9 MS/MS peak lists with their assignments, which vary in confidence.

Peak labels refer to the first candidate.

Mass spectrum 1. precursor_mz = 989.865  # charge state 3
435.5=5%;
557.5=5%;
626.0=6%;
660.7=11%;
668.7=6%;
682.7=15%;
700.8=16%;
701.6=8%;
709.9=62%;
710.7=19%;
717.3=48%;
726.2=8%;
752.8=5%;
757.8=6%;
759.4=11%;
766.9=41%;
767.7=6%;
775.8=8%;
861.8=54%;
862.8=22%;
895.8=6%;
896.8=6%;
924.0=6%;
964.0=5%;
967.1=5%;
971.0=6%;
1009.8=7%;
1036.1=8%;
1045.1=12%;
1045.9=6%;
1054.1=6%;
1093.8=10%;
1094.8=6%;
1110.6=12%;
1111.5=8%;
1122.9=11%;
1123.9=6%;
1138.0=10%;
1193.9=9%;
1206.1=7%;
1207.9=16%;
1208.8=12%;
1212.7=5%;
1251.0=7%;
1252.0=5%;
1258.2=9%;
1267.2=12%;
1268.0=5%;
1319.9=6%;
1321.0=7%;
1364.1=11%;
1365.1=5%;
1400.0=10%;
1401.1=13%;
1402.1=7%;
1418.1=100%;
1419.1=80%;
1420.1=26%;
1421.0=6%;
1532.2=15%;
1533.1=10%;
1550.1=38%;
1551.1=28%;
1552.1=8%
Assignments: {"y3 +FIR": 435.5, "y7": 861.8, "y9 +TM": 1093.8, "y17++": 924.0, "b10": 1009.8, "b11 +I": 1122.9, "b12 +A": 1193.9, "b13 +G": 1251.0, "b13++": 626.0, "b14++ +L": 682.7, "b15++ +S": 726.2, "b16 +V": 1550.1, "b16++": 775.8, "b25++": 1267.2, "y12-H2O": 1401.1, "b15-H2O++": 717.3, "b16-H2O": 1532.2, "b16-H2O++": 766.9, "y25++ or b14": 1364.1, "y7 M+1": 862.8, "y9 M+1": 1094.8, "b11 M+1": 1123.9, "b13 M+1": 1252.0, "b16-H2O M+1": 1533.1, "b16 M+1": 1551.1}
Sequences that fit: {"LGAIVTDHDSIAGLSVPIN(+0.98)TMPVMVFIR": 0.60, "another sequence or form": 0.40}

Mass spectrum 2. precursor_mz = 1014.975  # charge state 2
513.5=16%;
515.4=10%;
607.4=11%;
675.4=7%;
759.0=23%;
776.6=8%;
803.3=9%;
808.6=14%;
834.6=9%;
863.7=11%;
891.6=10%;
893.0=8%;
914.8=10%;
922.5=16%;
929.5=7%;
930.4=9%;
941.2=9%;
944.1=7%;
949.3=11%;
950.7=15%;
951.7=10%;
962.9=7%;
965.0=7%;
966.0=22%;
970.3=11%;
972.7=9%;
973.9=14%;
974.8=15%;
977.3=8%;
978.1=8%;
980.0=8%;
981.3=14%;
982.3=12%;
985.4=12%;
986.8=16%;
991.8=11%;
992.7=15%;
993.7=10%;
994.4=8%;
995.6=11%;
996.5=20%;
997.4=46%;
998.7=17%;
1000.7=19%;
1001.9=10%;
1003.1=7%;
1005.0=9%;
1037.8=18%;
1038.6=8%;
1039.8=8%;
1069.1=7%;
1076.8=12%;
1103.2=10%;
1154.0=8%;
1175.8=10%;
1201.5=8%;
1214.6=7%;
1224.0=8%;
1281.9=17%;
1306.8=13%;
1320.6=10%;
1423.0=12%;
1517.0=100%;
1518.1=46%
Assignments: {"y5": 515.4, "y9": 863.7, "y10 +S": 950.7, "y11 +S": 1037.8, "y13 +SV": 1224.0, "b8": 891.6, "b9-H2O": 972.7, "prec-H2O++": 1005.0, "y10 M+1": 951.7, "y11 M+1": 1038.6}
Sequences that fit: {"DQSSSLWSVSSSSSSPGVSR via the M+2 peak": 0.75, "another sequence or form": 0.25}

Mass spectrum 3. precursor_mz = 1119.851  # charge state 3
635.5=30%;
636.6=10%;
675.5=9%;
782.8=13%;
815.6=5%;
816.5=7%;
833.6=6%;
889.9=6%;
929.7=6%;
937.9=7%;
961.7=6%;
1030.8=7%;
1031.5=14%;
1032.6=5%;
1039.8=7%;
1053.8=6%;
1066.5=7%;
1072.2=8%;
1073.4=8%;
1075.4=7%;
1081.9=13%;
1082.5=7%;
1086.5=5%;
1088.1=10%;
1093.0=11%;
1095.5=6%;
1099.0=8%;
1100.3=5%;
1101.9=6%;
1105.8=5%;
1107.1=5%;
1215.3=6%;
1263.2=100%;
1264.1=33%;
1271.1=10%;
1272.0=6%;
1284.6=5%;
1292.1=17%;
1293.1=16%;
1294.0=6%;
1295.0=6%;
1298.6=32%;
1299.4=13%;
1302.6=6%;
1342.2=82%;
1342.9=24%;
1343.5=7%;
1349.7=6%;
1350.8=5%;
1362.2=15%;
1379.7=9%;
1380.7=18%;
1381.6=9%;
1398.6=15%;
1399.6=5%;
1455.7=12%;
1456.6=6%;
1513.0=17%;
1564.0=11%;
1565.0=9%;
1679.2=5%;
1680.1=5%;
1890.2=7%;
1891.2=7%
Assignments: {"y5": 635.5, "y13": 1564.0, "y13++": 782.8, "y23++": 1298.6, "y25++ +LS": 1398.6, "b5": 675.5, "b7 +SA": 833.6, "b7-H2O": 815.6, "b7-NH3": 816.5, "y5 M+1": 636.6, "y13 M+1": 1565.0}
Sequences that fit: {"M(+15.99)WNNLSAPSGALYAWDPESTYVHDPPFFK via the M+1 peak": 0.25, "M(+15.99)WNN(+0.98)LSAPSGALYAWDPESTYVHDPPFFK": 0.10, "another sequence or form": 0.65}

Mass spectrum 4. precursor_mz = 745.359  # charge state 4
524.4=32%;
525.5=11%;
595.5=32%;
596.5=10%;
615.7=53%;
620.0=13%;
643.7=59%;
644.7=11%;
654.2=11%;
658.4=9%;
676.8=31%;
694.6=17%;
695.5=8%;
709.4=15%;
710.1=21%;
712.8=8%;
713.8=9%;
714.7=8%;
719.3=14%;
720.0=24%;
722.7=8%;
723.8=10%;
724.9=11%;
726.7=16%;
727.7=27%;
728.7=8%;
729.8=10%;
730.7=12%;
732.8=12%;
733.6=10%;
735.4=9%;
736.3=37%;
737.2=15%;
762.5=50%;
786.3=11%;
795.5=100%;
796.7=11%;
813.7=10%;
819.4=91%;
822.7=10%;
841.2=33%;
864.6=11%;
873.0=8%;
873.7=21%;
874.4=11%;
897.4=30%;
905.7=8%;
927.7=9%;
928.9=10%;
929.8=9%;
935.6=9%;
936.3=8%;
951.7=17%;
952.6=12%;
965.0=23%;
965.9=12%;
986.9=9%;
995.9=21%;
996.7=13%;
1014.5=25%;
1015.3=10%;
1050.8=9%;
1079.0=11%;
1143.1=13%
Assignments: {"y4": 524.4, "y5 +A": 595.5, "y6 +V": 694.6, "y7 +Q": 822.7, "y8 +E": 951.7, "y9 +V": 1050.8, "b13++": 722.7, "b18+++": 643.7, "b19+++ +V": 676.8, "b21+++ +EQ": 762.5, "b22+++ +V": 795.5, "b23+++ +A": 819.4, "y4 M+1": 525.5, "y5 M+1": 596.5, "y6 M+1": 695.5, "y8 M+1": 952.6}
Sequences that fit: {"HAPM(+15.99)HLDEVKPDGAVN(+0.98)EAVEQVAYADR": 0.75, "HAPM(+15.99)HLDEVKPDGAVNEAVEQVAYADR via the M+1 peak": 0.15}

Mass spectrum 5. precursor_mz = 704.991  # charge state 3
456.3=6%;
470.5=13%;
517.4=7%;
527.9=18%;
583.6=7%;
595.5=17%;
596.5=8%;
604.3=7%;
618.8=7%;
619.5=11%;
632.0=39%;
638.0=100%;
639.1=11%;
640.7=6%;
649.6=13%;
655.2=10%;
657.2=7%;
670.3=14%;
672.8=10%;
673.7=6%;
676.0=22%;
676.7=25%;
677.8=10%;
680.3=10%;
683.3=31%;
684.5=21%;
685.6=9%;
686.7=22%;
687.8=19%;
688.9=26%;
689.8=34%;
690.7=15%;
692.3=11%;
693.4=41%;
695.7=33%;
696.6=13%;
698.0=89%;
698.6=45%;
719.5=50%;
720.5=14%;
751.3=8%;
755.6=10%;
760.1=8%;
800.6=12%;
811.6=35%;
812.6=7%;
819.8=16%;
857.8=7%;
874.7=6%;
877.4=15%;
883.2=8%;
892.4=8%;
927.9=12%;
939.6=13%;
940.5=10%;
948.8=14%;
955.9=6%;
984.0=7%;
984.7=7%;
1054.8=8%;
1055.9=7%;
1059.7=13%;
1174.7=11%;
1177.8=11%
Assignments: {"y5": 595.5, "y7 +TD": 811.6, "y8 +K": 939.6, "y8++": 470.5, "y9 +D": 1054.8, "y9++": 527.9, "y11++ +NE": 649.6, "y12++ +P": 698.0, "y13++ +D": 755.6, "y14++ +K": 819.8, "y15++ +D": 877.4, "y16++ +T": 927.9, "y17+++ +G": 638.0, "b6": 604.3, "b7 +D": 719.5, "b10 +PNE": 1059.7, "b11 +D": 1174.7, "b14++ +KTD": 760.1, "b17++ +YTI": 948.8, "b18++ +A": 984.0, "y5 M+1": 596.5, "b7 M+1": 720.5, "y7 M+1": 812.6, "y9 M+1": 1055.9}
Sequences that fit: {"SN(+0.98)GTDKDPNEDKTDYTIAK": 0.85, "another sequence or form": 0.15}

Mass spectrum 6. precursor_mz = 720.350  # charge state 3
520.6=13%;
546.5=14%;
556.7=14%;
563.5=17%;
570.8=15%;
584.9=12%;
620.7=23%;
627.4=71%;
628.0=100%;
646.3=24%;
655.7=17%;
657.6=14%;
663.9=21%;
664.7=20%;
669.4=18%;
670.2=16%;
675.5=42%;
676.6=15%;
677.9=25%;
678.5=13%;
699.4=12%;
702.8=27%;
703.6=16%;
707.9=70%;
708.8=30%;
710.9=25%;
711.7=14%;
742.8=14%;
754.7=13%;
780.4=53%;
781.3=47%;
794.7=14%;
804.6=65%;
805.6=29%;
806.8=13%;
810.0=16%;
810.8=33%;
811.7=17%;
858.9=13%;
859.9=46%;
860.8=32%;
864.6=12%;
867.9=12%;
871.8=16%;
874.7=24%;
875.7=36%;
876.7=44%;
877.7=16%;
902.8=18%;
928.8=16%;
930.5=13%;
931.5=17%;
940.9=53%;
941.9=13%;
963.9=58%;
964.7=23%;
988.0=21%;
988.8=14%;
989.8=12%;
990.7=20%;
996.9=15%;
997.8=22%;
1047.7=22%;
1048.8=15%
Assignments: {"y4": 546.5, "y5 +E": 675.5, "y6 +E": 804.6, "y7 +W": 990.7, "y8 +G": 1047.7, "b7": 754.7, "b9 +GW": 997.8, "b10++ +N": 556.7, "b13++ +GWE": 742.8, "b15++ +EE": 871.8, "y5 M+1": 676.6, "y6 M+1": 805.6, "y8 M+1": 1048.8}
Sequences that fit: {"VALHYGLGWNGWEEEIER via the M+1 peak": 0.98}

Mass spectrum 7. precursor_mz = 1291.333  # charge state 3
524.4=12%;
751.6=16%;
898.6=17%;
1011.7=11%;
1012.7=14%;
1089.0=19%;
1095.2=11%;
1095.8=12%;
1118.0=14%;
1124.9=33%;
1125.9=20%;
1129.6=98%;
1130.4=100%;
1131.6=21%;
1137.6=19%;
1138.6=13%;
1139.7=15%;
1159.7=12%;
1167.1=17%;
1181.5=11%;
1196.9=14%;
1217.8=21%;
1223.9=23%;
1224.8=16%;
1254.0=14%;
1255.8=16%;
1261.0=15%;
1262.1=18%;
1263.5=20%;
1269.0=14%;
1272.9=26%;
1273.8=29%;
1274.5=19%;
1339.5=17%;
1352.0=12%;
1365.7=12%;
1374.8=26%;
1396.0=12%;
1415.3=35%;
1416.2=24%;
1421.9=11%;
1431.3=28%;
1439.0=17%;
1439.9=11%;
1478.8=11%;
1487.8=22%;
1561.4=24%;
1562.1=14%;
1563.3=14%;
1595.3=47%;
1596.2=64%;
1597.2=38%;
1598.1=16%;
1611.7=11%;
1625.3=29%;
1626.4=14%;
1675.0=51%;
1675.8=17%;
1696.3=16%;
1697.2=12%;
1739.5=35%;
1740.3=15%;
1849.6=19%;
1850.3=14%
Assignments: {"y4": 524.4, "y7 +GAV": 751.6, "y8 +M(+15.99)": 898.6, "y9 +L": 1011.7, "y10 +I": 1124.9, "y11 +V": 1223.9, "y12 +Q": 1352.0, "y13 +S": 1439.0, "y15 +WA": 1696.3, "y22++": 1196.9, "b23++": 1217.8, "b27++": 1431.3, "b29++ +LM(+15.99)": 1561.4, "b32++ +GAV": 1675.0, "b33++ +E": 1739.5, "b35++ +GY": 1849.6, "y13-NH3": 1421.9, "y10 M+1": 1125.9, "y11 M+1": 1224.8, "y13 M+1": 1439.9, "y15 M+1": 1697.2}
Sequences that fit: {"EGGLDYLGNPN(+0.98)LVHAQSILAIWASQVILM(+15.99)GAVEGYR": 0.35, "EGGLDYLGN(+0.98)PNLVHAQSILAIWASQVILM(+15.99)GAVEGYR": 0.25, "EGGLDYLGNPNLVHAQ(+0.98)SILAIWASQVILM(+15.99)GAVEGYR": 0.15, "EGGLDYLGNPNLVHAQSILAIWASQ(+0.98)VILM(+15.99)GAVEGYR": 0.05, "another sequence or form": 0.20}

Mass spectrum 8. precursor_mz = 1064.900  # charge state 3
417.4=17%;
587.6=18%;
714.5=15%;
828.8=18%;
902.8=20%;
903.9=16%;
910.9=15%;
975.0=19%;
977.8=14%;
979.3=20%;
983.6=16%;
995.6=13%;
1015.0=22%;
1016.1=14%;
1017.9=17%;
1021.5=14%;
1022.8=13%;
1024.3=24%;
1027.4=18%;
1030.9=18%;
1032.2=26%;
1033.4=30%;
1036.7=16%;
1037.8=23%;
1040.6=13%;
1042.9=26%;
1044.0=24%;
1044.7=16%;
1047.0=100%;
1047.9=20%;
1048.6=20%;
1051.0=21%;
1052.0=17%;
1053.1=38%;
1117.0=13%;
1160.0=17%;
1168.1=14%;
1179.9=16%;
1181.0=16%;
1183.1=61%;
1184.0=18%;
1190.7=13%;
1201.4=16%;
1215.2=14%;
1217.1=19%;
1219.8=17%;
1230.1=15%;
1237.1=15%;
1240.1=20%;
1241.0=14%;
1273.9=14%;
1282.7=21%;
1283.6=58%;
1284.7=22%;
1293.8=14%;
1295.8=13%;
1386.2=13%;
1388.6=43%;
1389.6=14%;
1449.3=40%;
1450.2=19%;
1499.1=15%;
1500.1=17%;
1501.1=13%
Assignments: {"y3 +LER": 417.4, "y21++": 1183.1, "y22++ +N": 1240.1, "b6": 714.5, "b25++": 1388.6}
Sequences that fit: {"MWIAIVNPPNNVISQEIIEQSLDGILER via the M+1 peak": 0.30, "another sequence or form": 0.70}

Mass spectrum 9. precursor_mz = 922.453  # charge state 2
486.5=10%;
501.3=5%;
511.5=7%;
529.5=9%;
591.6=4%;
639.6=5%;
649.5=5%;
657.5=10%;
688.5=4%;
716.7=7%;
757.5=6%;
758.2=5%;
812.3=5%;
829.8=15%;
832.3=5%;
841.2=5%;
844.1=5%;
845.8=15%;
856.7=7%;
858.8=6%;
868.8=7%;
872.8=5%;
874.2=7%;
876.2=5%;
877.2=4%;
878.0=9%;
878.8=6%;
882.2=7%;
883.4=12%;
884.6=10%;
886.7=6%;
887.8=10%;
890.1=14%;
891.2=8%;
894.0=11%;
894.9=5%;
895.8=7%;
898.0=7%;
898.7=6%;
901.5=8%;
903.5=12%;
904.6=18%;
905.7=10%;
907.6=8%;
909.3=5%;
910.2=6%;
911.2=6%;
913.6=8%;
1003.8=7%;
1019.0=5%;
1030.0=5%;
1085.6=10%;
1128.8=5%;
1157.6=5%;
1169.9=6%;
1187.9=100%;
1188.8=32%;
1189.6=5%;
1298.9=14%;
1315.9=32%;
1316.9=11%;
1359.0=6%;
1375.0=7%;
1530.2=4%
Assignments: {"y4": 486.5, "y6 +DD": 716.7, "y9 +STV": 1003.8, "y11 +PS": 1187.9, "y12 +Q": 1315.9, "y15++ +QDV": 829.8, "b5": 529.5, "b6 +Q": 657.5, "b11": 1128.8, "y8-H2O": 898.7, "y11-H2O": 1169.9, "y12-NH3": 1298.9, "b5-H2O": 511.5, "b6-H2O": 639.6, "prec-H2O++": 913.6, "y11 M+1": 1188.8, "y12 M+1": 1316.9}
Sequences that fit: {"SVQDVQPSSTVDDPEIK": 0.99}

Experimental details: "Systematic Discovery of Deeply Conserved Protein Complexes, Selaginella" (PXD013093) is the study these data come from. Sampled organism(s): Selaginella moellendorffii. Co-fractionation mass spectrometry of a native protein extract from the spike moss Selaginella moellendorffii to discover conserved protein complexes. One extract from green tissue was separated by size exclusion chromatography and by a triple-column ion exchange series, and each fraction was analysed by LC-MS/MS. Proteolysis: trypsin. Tandem mass spectra were obtained on Orbitrap Fusion Lumos. Fragment masses are of low resolution, good to about 0.5 m/z.